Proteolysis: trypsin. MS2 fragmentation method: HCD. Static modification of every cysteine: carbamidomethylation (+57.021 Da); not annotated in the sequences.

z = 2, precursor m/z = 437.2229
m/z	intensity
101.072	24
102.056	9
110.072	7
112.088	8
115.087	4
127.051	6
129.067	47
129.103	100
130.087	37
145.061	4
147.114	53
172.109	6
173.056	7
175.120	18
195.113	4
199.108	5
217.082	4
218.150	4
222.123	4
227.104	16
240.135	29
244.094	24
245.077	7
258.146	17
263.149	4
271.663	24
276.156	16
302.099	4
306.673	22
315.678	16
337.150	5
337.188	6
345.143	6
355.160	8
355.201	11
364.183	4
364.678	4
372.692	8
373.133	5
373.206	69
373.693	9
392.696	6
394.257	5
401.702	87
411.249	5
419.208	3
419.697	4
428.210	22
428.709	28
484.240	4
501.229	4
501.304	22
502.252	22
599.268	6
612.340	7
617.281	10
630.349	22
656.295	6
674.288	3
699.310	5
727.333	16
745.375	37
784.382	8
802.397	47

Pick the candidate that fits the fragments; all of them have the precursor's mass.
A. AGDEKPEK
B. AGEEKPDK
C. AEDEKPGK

A
Series b and y, matched ions: 14 for A, 6 for B and 4 for C.

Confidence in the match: confident
Interpreted peaks: 101.072 = a2; 102.056 = imm(E); 129.067 = b2; 129.103 = y1-H2O; 130.087 = y1-NH3; 145.061 = internal GD-CO; 147.114 = y1; 173.056 = internal GD; 199.108 = internal PE-CO; 217.082 = internal DE-CO; 227.104 = internal PE; 244.094 = b3; 245.077 = internal DE; 258.146 = y2-H2O; 276.156 = y2; 302.099 = internal GDE; 306.673 = y5-H2O++; 315.678 = y5++; 345.143 = a4; 355.160 = b7-H2O++; 355.201 = y3-H2O; 364.183 = y6-H2O++; 364.678 = y6-NH3++; 373.133 = b4; 373.206 = y3; 392.696 = y7-H2O++; 401.702 = y7++; 428.709 = parent-NH3++; 484.240 = internal EKPE; 501.229 = b5; 501.304 = y4; 612.340 = y5-H2O; 630.349 = y5; 727.333 = b7; 745.375 = y6; 784.382 = y7-H2O; 802.397 = y7